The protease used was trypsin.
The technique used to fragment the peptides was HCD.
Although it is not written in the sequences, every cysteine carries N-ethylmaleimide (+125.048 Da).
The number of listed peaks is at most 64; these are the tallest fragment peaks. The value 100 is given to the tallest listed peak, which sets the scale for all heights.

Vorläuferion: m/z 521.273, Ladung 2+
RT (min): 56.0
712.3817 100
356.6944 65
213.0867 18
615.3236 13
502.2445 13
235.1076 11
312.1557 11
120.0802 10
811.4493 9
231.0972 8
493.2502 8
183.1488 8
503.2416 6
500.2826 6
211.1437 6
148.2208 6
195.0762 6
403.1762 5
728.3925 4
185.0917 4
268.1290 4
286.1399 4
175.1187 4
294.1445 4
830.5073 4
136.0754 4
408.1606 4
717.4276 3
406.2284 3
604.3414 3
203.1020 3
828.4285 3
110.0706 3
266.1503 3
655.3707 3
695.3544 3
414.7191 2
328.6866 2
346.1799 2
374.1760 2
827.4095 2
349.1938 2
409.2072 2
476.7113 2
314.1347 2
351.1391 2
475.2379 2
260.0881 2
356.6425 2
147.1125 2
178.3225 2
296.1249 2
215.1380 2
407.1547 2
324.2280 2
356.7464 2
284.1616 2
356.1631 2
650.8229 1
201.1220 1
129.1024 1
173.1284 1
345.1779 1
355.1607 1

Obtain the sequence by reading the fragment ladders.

The precursor, m/z 521.273 with charge state 2+, has neutral mass 1040.531 Da.

The y ladder begins at 19.018 (water plus a proton) and is read from the C-terminus:
y1 175.1187: +156.1009 = R
y2 403.1762: +228.0575 = C(+125.05)
y3 502.2445: +99.0683 = V
y4 615.3236: +113.0791 = L/I
y5 712.3817: +97.0581 = P
y6 811.4493: +99.0676 = V
Last y -> MH+ (whole peptide): 230.09 = possibly E + T, or M + V (order not shown)

Partial sequence: [gap 230.09]VPLVCR. Leu and Ile weigh the same, so both are written L.

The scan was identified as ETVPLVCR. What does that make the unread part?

230.09: ET, 230.090 by calculation
Whole peptide: calculated 1040.532 Da, measured 1040.531.

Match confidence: 0.99
Annotation: {"y5+": 712.3817, "y5++": 356.6944, "b2-H2O+": 213.0867, "y4+": 615.3236, "y3+": 502.2445, "b3-H2O+": 312.1557, "y6+": 811.4493, "b2+": 231.0972, "internal-PL-CO": 183.1488, "internal-PL": 211.1437, "y2+": 403.1762, "y1+": 175.1187, "y6++": 406.2284, "a2+": 203.1020, "y5-NH3+": 695.3544, "b4-H2O+": 409.2072, "internal-TV": 201.1220, "internal-TV-CO": 173.1284}